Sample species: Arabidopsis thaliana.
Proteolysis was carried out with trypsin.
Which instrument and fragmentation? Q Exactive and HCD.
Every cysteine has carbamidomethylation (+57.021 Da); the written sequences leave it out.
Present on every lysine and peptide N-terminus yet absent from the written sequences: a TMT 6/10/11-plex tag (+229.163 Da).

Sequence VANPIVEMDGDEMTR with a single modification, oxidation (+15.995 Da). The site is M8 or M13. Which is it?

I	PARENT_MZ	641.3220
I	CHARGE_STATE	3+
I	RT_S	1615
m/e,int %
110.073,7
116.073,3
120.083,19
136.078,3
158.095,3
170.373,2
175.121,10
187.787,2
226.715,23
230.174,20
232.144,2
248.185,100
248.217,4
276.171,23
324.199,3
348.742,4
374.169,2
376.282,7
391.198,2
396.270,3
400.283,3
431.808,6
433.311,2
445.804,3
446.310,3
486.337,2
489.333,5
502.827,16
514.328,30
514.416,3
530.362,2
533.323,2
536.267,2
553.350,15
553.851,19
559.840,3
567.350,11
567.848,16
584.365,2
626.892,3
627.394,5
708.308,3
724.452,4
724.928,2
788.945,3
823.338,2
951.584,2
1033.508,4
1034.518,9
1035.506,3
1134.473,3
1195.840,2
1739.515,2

The modification lies on M8, hence VANPIVEM[+15.9949]DGDEMTR. y6 at 708.308 and y7 at 823.338 can be explained by M8 but not by M13.

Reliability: 99%
Explained peaks:
175.121: y1
276.171: y2
708.308: y6
823.338: y7
400.283: b2
514.328: b3
158.095: y1-NH3
486.337: a3
230.174: tag ion